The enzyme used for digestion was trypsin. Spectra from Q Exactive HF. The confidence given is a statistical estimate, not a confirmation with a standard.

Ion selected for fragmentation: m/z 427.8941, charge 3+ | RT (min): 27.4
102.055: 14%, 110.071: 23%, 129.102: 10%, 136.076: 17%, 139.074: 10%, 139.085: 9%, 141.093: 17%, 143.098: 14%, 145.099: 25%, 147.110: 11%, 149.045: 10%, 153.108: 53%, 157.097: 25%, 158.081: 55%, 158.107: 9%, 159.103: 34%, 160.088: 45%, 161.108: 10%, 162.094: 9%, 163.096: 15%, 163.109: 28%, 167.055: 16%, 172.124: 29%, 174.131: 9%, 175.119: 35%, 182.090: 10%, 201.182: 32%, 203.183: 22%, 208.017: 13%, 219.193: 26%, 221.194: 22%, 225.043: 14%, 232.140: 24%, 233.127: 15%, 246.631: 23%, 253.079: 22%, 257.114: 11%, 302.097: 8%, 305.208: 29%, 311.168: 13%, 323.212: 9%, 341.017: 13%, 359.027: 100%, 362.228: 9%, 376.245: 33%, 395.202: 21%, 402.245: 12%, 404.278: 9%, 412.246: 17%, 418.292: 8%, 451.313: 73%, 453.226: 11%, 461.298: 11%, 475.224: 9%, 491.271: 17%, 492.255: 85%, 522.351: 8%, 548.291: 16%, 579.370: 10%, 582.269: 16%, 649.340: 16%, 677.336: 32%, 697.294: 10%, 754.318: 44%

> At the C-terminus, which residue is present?
That is arginine (R).

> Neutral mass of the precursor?
1280.660 Da, where the mass equals 3 times (m/z − 1.00728).

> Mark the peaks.
Imm-E (102.055), Imm-Y (136.076), y1 (175.119), y2 (232.140), y4++ (246.631), int. N[Deamidated]GE (302.097), b1 (376.245), y3 (395.202), y4-NH3 (475.224), b2 (491.271), y4 (492.255), b3 (548.291), a4 (649.340), b4 (677.336)

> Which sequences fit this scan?
[iTRAQ8plex]-AN[Deamidated]GELPYGR (99%)

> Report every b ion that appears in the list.
b1, b2, b3 and b4.

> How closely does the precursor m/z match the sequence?
Theoretical m/z 427.8962; mass error -4.9 ppm.

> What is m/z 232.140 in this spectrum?
The peak at m/z 232.140 is the ion y2, which here means the last 2 residues (GR), charge 1+.

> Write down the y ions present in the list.
y1, y2, y3 and y4.